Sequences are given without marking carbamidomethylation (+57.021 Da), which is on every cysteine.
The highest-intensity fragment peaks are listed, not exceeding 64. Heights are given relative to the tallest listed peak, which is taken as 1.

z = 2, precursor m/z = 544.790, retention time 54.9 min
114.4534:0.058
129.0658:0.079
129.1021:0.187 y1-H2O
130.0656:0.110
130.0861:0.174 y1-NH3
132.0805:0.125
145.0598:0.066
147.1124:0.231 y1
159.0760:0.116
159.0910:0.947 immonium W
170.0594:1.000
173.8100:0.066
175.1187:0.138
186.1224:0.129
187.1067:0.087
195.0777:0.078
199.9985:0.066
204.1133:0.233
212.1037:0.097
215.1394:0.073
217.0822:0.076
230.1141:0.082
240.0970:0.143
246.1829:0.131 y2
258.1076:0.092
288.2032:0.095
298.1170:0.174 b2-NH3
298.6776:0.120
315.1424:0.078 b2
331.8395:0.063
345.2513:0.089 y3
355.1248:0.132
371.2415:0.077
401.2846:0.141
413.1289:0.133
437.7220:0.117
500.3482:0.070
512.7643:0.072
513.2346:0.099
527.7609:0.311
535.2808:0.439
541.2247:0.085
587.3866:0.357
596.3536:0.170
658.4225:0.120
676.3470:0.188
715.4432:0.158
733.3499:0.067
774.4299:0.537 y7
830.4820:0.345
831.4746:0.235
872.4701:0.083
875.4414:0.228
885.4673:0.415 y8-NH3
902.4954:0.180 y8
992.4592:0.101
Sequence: WQSNDIVVK, 0.99
Modified residues: none | Formula: C49H77N13O15 | Calculated mass: 1087.5662 Da | Backbone bonds with an ion: 5 of 8 | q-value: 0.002 | Protein: Scaffold protein ILK (ilk, C0SSX9) | Residues whose order the peaks leave open: S3-I6

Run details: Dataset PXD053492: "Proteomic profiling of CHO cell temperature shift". The sample material stems from Cricetulus griseus. Experimental condition: strain: CHO-K1 (monoclonal antibody producing); material: cells; medium: SFM-II; treatment: temperature shift to 31 °C. Peptides were generated by digestion with trypsin. Mass spectrometer Orbitrap Eclipse, fragmentation HCD.